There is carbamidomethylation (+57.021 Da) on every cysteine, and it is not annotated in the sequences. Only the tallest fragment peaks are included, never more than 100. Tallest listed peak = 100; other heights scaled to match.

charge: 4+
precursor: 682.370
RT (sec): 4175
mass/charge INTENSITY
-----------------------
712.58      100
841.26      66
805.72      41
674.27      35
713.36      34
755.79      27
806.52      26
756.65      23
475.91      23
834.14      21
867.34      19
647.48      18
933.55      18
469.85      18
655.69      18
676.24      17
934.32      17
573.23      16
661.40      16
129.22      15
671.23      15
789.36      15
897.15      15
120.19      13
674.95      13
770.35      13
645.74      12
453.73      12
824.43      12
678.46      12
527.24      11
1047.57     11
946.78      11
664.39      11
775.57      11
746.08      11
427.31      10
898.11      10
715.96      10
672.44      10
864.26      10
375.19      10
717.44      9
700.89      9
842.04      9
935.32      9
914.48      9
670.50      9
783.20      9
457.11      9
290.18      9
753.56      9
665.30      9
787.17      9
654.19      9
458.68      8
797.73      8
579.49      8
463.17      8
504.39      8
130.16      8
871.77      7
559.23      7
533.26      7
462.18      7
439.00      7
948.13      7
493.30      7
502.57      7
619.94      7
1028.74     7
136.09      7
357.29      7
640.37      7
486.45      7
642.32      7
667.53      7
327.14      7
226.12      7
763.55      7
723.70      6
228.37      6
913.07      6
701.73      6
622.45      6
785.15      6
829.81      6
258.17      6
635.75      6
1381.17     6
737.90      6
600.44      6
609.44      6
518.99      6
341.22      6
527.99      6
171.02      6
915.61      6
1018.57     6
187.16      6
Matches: {"AGSFEVDKVIAVSPGLEIKDAPEGAVK": "99%"}
Modified residues: none | Molecular formula: C122H200N30O40 | Calculated mass: 2725.4538 Da | Share of listed intensity explained: 32% | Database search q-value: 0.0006 | Measured neutral mass: 2725.451 Da
Fragment annotation:
120.19  imm F
129.22  b(2) or y(1)-18
559.23  b(11)^2
573.23  b(6)-18
600.44  y(6)
671.23  y(7)
674.27  y(20)^3
700.89  b(14)^2
712.58  y(14)^2
746.08  y(22)^3
755.79  y(15)^2
805.72  y(16)^2
841.26  y(17)^2
914.48  y(9)
915.61  y(9) 13C
933.55  b(9)
1018.57  a(10)

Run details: The sample under study is from Methylorubrum extorquens PA1. Sample conditions: strain: PA1; material: bacterial cells; setting: in planta (Arabidopsis thaliana phyllosphere). The proteins were cleaved with trypsin. Fragmentation was carried out by HCD, with Orbitrap Fusion as the instrument. Fragment tolerance: 0.5 m/z.